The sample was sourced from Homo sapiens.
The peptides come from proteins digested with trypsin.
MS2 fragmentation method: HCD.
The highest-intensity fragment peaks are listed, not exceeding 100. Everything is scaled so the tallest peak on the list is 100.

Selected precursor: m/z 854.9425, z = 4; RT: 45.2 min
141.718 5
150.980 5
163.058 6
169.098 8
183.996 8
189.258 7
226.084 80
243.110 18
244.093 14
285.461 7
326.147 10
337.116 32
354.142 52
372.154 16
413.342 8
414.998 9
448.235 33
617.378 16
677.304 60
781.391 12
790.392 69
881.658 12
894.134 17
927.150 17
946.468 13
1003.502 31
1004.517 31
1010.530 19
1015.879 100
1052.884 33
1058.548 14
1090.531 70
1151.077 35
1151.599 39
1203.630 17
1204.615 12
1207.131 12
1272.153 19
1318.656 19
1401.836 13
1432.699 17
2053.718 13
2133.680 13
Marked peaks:
| m/z | ion |
|---|---|
| 448.235 | y3 |
| 677.304 | y5 |
| 790.392 | y6 |
| 946.468 | y8 |
| 1003.502 | y9 |
| 1090.531 | y10 |
| 1203.630 | y11 |
| 1318.656 | y12 |
| 1432.699 | y13 |
| 1058.548 | y20^2 |
| 1151.077 | y22^2 |
| 1015.879 | y29^3 |
| 244.093 | b2 |
| 372.154 | b3 |
| 226.084 | b2-18 |
| 354.142 | b3-18 |
| 169.098 | internal PA |
| 243.110 | internal NQ |
| 617.378 | internal PAVVHL |
Best candidate: ENQPAVVHLQGQGSAIQVKNDLSGGVLNDWSR
Conf.: fairly high, 90%
Alternatives: none close
Modified residues: none; Theoretical neutral mass: 3415.7233 Da; Precursor error: +5.2 ppm; Share of listed intensity explained: 66%; Bonds covered: 13 of 31; Source protein: Ectodysplasin-A (EDA, Q92838); Species: Homo sapiens; Observed mass: 3415.741 Da